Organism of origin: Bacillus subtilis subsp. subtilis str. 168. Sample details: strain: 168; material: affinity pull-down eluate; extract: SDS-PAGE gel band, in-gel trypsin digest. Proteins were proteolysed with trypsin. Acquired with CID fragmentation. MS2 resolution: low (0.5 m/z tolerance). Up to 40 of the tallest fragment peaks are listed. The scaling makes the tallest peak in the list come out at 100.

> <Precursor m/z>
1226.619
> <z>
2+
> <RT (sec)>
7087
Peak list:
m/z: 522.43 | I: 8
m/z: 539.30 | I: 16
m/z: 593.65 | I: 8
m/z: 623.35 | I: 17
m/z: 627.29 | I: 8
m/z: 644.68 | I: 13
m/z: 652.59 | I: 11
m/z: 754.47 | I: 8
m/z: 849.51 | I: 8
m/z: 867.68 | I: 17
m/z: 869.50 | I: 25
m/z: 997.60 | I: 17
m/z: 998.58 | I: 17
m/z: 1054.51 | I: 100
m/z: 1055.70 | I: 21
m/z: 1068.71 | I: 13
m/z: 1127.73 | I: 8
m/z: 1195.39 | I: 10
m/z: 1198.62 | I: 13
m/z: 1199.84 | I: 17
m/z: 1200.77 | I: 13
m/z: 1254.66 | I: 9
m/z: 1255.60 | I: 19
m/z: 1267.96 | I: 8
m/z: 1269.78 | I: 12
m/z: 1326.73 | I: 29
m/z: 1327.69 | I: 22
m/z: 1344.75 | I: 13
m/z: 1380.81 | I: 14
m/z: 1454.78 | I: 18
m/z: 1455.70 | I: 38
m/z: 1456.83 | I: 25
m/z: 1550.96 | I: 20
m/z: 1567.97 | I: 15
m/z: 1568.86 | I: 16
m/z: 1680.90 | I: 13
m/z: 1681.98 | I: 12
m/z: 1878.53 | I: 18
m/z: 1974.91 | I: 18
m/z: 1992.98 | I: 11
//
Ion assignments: b(6)-17 (627.29), b(7)-18 (754.47), b(8)-18 (867.68), y(7) (869.50), y(8) (997.60), y(9) (1054.51), y(9) M+1 (1055.70), b(10) (1127.73), b(11) (1198.62), y(11) (1254.66), b(13)-18 (1380.81), y(13) (1454.78), b(14) (1455.70), b(14) M+1 (1456.83), y(14) (1567.97), y(14) M+1 (1568.86), y(15) (1680.90), y(15) M+1 (1681.98), y(18)-18 (1992.98)
ID: ISLQSDQLLEATVGQFM(+15.99)IEADK
Est. probability: 90%
Chemical formula: C106H174N26O38S | Calculated monoisotopic mass: 2451.2203 Da | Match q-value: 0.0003 | Source protein: Cyclic di-AMP receptor B (darB, O31698) | Taxon: Bacillus subtilis | Observed mass: 2451.223 Da